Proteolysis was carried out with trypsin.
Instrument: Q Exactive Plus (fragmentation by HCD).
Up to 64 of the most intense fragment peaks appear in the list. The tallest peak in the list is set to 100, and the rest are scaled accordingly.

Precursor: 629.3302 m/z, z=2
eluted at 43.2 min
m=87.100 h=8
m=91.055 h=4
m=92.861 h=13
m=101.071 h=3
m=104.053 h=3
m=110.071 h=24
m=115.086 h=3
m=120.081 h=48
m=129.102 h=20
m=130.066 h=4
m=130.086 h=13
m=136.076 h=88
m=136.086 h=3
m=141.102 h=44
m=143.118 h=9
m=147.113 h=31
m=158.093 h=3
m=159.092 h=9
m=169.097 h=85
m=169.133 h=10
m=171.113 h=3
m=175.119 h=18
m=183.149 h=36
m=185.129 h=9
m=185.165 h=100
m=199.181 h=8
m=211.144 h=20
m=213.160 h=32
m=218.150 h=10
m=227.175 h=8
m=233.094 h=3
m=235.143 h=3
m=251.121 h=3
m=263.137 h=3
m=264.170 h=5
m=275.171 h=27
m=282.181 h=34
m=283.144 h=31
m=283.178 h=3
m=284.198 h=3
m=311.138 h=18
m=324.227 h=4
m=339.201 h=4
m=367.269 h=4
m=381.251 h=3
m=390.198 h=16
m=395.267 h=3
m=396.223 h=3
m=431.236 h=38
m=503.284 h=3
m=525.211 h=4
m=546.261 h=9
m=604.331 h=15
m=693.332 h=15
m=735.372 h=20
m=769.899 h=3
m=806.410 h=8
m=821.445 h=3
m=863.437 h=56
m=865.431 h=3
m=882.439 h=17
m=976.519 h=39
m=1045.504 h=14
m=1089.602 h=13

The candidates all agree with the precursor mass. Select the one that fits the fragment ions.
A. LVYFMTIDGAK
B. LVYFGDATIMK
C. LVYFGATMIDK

Choose A, LVYFMTIDGAK.

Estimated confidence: firm
Labelled peaks:
104.05  imm. M
120.08  imm. F
129.10  y1-H2O
130.09  y1-NH3
136.08  imm. Y
147.11  y1
185.17  a2
213.16  b2
218.15  y2
275.17  y3
390.20  y4
503.28  y5
604.33  y6
735.37  y7
882.44  y8
1045.50  y9